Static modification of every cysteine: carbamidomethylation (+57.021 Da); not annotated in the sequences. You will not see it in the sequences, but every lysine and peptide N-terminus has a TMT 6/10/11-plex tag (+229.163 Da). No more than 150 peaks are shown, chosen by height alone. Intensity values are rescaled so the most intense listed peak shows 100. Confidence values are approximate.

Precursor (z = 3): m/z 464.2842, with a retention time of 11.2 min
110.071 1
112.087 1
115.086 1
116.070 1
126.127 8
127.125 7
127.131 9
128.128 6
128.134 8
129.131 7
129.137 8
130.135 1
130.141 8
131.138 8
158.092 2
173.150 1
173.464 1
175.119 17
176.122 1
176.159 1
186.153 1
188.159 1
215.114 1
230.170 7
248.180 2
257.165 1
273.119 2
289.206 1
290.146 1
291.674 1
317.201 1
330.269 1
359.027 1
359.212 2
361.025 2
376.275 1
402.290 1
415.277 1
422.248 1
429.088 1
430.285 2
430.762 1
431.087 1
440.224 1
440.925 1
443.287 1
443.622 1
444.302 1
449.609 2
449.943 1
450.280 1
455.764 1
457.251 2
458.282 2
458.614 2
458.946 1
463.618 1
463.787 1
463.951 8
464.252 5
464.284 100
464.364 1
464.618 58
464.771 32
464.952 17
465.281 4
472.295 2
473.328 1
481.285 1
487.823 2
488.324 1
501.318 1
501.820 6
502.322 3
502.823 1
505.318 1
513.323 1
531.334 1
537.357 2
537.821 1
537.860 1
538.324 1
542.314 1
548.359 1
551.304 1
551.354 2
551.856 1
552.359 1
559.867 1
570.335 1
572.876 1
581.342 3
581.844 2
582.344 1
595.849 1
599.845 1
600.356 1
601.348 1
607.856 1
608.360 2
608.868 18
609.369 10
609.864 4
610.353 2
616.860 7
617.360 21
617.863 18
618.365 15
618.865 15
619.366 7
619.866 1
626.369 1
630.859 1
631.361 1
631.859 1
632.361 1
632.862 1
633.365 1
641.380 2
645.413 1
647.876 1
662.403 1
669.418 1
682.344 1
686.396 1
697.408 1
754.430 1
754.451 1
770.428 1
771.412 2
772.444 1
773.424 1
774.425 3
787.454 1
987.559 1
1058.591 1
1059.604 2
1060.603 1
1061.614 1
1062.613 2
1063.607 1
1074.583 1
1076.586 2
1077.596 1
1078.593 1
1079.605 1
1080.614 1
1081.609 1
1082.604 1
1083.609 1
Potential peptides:
1. SLTNKVDR: almost certain
Modified residues: only the fixed ones; Calculated monoisotopic mass: 1389.8346 Da; Source protein: FAR1 domain-containing protein (CTHT_0071410, G0SFM8); Organism: Chaetomium thermophilum
Fragment annotation: 464.284 prec+++, 464.618 prec+++ iso1, 608.868 b7++, 175.119 y1+, 464.952 prec+++ iso2, 609.369 b7++ iso1, 127.131 reporter ion, 126.127 reporter ion, 131.138 reporter ion, 128.134 reporter ion, 130.141 reporter ion, 129.137 reporter ion, 230.170 whole tag, 129.131 reporter ion, 127.125 reporter ion, 501.820 b5++, 128.128 reporter ion, 502.322 b5++ iso1, 551.354 b6++, 430.285 b2+, 158.092 y1-NH3+, 458.614 prec-NH3+++, 458.282 prec-H2O+++, 273.119 y2-NH3+, 551.856 b6++ iso1, 317.201 b1+, 112.087 imm(R-NH3), 537.821 y7++, 531.334 b3+, 481.285 y6++, 458.946 prec-NH3+++ iso1, 176.122 y1+ iso1, 513.323 b3-H2O+, 130.135 reporter ion, 402.290 a2+, 422.248 y5-NH3++, 538.324 y7++ iso1, 600.356 b7-NH3++, 290.146 y2+, 289.206 a1+, 430.762 y5++, 502.823 b5++ iso2, 552.359 b6++ iso2
Further peaks fit a co-eluting peptide: EIPGAGR, 2+, precursor 464.77. Ions: 457.251 y5+, 472.295 b2+, 570.335 y6+, 626.369 b4+, 697.408 b5+, 754.430 b6+

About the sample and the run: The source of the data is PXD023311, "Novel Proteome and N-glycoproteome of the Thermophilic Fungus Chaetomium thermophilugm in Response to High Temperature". Sample origin: Thermochaetoides thermophila. Sample details: strain: CGMCC 3.17990; material: mycelium; medium: CCM medium; time: 3 days growth; temperature: 30, 50 and 55 °C mixed in one TMT set; fraction: 17. The proteins underwent trypsin digestion. Fragment spectra were generated by HCD and measured on Q Exactive Plus.